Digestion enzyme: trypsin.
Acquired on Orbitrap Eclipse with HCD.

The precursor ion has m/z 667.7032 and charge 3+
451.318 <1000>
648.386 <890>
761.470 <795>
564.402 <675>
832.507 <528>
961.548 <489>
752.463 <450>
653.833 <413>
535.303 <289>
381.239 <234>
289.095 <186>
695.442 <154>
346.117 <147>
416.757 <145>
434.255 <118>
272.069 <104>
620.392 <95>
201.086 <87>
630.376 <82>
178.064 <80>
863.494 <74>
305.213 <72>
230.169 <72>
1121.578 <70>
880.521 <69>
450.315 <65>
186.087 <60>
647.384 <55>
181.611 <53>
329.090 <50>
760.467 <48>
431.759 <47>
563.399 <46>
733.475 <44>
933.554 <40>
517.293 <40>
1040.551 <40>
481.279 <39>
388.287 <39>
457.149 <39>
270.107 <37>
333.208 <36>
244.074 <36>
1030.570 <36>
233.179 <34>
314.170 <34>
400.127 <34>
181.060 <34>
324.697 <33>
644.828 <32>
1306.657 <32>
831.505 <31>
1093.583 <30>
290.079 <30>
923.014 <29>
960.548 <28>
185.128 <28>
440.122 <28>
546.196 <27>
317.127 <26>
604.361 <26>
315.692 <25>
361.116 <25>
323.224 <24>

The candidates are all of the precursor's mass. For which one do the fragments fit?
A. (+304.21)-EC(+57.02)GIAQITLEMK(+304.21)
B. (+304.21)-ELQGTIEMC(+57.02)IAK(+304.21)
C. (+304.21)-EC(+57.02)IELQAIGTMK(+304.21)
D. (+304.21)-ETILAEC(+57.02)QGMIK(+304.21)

D; (+304.21)-ETILAEC(+57.02)QGMIK(+304.21).

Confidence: 99%
Fragment annotation: y(1) at 451.318, y(2) at 564.402, y(3) at 695.442, y(4) at 752.463, y(5) at 880.521, y(6) at 1040.551, b(1) at 434.255, b(2) at 535.303, b(3) at 648.386, b(4) at 761.470, b(5) at 832.507, b(6) at 961.548, b(7) at 1121.578, b(9) at 1306.657, y(5)-17 at 863.494, b(2)-18 at 517.293, b(3)-18 at 630.376, a(3) at 620.392, a(4) at 733.475, a(6) at 933.554, a(7) at 1093.583, internal LA at 185.128, internal QG at 186.087, internal AE at 201.086, internal EC(+57.02)-18 at 272.069, internal C(+57.02)Q at 289.095, internal EC(+57.02) at 290.079, internal LAE at 314.170, internal QGM at 317.127, internal C(+57.02)QG at 346.117, internal AEC(+57.02) at 361.116, tag ion at 305.213